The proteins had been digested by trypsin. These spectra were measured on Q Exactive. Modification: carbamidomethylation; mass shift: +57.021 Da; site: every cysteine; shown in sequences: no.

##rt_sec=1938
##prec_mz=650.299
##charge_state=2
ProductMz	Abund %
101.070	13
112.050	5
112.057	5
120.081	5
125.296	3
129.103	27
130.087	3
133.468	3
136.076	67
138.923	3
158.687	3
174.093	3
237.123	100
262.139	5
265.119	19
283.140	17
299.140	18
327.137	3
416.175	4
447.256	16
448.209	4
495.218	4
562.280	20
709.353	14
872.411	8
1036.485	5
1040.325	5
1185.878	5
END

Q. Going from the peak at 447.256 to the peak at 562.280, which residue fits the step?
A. The peaks are 115.024 apart, matching aspartate (D) with residue mass 115.027.

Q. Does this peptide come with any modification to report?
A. The answer is no.

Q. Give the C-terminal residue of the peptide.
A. K (lysine).

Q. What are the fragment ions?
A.
| m/z | ion |
|---|---|
| 262.139 | y2 +DK |
| 447.256 | y4 +GK |
| 562.280 | y5 +D |
| 709.353 | y6 +F |
| 872.411 | y7 +Y |
| 265.119 | b2 +TY |
| 129.103 | y1-H2O |
| 130.087 | y1-NH3 |
| 237.123 | a2 |
| 416.175 | DGKD internal |
| 120.081 | immonium F |
| 136.076 | immonium Y |

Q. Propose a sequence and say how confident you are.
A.
* TYYYFDGKDK - very strong, 99%

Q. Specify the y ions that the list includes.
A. y2, y4, y5, y6 and y7.

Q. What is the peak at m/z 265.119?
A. That's b2 at m/z 265.119, in other words the first 2 residues (TY), charge 1+.

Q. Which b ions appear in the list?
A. b2.